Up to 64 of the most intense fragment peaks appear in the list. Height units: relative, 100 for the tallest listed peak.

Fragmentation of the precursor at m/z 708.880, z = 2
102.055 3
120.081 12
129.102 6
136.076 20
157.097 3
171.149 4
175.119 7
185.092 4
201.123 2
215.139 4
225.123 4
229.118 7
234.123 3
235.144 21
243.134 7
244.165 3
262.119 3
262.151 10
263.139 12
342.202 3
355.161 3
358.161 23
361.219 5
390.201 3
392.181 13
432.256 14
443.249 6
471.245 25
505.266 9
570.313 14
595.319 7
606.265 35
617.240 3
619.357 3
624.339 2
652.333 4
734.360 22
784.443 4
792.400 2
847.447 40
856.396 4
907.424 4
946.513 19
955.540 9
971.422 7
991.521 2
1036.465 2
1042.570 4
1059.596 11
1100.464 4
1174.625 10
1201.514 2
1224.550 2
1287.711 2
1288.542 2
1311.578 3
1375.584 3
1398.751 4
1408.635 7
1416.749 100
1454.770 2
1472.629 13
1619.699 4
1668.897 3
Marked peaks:
102.055  a1
175.119  y1
215.139  a2
225.123  b2-18
243.134  b2
262.151  y2
342.202  internal-IDL
358.161  b3
443.249  a4
471.245  b4
570.313  b5
606.265  y5
734.360  y6
847.447  y7
946.513  y8
1042.570  y9-17
1059.596  y9
1174.625  y10
1287.711  y11
1416.749  parent
Peptide call: (ac)-SIDLVLKPSC(cam)SR, confident, 99%
PTMs: acetylation on the N-terminus and carbamidomethylation on C10; Theoretical neutral mass: 1415.7443 Da; Share of listed intensity explained: 58%; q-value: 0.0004; Measured neutral mass: 1415.745 Da; Order taken from the database: P8-C10

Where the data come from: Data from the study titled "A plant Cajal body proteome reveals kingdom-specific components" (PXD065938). The biological material was derived from Nicotiana benthamiana. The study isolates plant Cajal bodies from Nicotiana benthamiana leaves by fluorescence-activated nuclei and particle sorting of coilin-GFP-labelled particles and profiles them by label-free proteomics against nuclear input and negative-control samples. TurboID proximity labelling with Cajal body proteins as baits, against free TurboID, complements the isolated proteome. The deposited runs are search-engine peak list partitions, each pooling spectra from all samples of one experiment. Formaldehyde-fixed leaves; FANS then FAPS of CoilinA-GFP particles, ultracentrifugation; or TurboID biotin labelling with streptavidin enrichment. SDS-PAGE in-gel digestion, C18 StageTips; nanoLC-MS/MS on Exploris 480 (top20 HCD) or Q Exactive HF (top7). Recorded for this sample: material: leaf nuclear fractions and isolated Cajal bodies; extract: fluorescence-activated sorted nuclei and particles, crosslink reversed; method: label-free, Orbitrap Exploris 480, top20 HCD; pooled peak list. Digestion enzyme: trypsin. Peaks come from MaxQuant's processed lists, in which most multiply charged fragments are given as 1+.